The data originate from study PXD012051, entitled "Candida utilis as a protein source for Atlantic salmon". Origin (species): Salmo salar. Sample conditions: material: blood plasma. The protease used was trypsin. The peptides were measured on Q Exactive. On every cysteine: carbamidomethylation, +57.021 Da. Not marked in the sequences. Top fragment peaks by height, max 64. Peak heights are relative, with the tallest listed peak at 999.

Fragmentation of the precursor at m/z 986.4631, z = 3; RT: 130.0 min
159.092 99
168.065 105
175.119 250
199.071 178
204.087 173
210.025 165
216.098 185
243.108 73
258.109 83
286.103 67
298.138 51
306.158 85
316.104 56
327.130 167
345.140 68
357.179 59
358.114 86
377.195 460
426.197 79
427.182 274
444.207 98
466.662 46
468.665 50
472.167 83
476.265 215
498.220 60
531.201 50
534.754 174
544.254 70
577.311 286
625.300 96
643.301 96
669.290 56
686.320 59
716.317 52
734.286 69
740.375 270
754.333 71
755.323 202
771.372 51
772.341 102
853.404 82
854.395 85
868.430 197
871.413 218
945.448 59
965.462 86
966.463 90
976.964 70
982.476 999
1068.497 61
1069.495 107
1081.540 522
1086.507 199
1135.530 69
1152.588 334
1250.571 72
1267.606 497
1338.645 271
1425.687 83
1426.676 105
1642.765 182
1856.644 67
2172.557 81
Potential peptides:
* QSEVAQEVNTMVSESADAVNQYTVAMR (0.99)
PTMs: none
Molecular formula: C121H197N35O47S2
Monoisotopic mass: 2956.3543 Da
Matched intensity: 74%
Bonds covered: 20 of 26
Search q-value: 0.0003
Protein: Apolipoprotein A-IV (APOA4, B5XCQ3)
Taxon: Salmo salar
Stretches of unproven order: Q1-S2, A5-Q6, N9-T10, M11-E14
Annotation: 982.476 -> y8 | 1081.540 -> y9 | 1267.606 -> y11 | 377.195 -> y3 | 1152.588 -> y10 | 577.311 -> y5 | 427.182 -> b4-NH3 | 1338.645 -> y12 | 740.375 -> y6 | 175.119 -> y1 | 871.413 -> b8 | 476.265 -> y4 | 755.323 -> b7-NH3 | 1086.507 -> b10 | 868.430 -> y7 | 216.098 -> b2 | 199.071 -> b2-NH3 | 327.130 -> b3-H2O | 772.341 -> b7 | 444.207 -> b4 | 643.301 -> b6 | 625.300 -> b6-H2O | 854.395 -> b8-NH3 | 306.158 -> y2 | 1425.687 -> y13 | 258.109 -> internal QE | 853.404 -> b8-H2O | 426.197 -> b4-H2O | 243.108 -> internal NQ | 1250.571 -> y11-NH3 | 754.333 -> b7-H2O | 345.140 -> b3 | 1068.497 -> b10-H2O | 498.220 -> b5-NH3 | 357.179 -> internal QEV